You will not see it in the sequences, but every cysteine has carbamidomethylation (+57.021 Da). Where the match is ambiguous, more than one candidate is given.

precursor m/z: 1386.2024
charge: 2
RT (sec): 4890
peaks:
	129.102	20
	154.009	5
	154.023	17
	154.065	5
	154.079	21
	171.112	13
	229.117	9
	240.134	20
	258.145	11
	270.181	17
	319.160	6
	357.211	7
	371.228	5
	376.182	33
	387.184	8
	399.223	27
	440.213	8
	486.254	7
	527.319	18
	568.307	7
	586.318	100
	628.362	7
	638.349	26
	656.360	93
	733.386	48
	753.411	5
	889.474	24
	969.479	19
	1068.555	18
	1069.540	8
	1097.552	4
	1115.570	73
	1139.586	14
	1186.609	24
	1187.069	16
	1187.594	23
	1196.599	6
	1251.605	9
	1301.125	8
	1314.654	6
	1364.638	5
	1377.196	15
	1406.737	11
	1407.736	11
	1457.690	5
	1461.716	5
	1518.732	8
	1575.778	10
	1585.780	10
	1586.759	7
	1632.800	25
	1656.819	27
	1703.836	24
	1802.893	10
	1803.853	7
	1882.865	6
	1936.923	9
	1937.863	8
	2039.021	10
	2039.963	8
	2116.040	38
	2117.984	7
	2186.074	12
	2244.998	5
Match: AVVEKEPSEVAGGGFQAPEGVFPLGGDK
Assignment confidence: 0.99
Other candidates: none in contention
Explained intensity: 80% | Protein: non-specific serine/threonine protein kinase (AXG93_2587s1380, A0A176WSA1) | Residues whose order the peaks leave open: A1-V2, S8-E9, G13-F15, P18-E19, G20-V21, P23-L24, G26-K28
Matched peaks:
ion	m/z
y1-H2O	129.102
b2	171.112
internal-VE	229.117
internal-EK-H2O	240.134
internal-EK	258.145
b3	270.181
y3	319.160
internal-VEK	357.211
a4	371.228
y4	376.182
internal-EKE	387.184
b4	399.223
internal-PLGGD	440.213
internal-VEKE	486.254
b5	527.319
y6-H2O	568.307
y6	586.318
a6	628.362
b6-H2O	638.349
b6	656.360
y7	733.386
b7	753.411
y9	889.474
b9	969.479
b10	1068.555
y11-H2O	1097.552
y11	1115.570
b11	1139.586
y12	1186.609
y25 2+	1251.605
y13	1314.654
p-H2O 2+	1377.196
y16	1575.778
b16	1585.780
y17	1632.800
b17	1656.819
y18	1703.836
y19	1802.893
b21	2039.021
y22	2116.040
b22	2186.074

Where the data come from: This sample is of Marchantia polymorpha origin. Experimental condition: run type: fraction series; material: thallus with rhizoids; pooled conditions: Tak-1, Tak-2, Mpfer-1, Mpmri-1; extract: strong cation exchange fractionation; fraction: SCX fraction 7. The enzyme used for digestion was trypsin. Recorded with HCD fragmentation (instrument: Q Exactive Plus).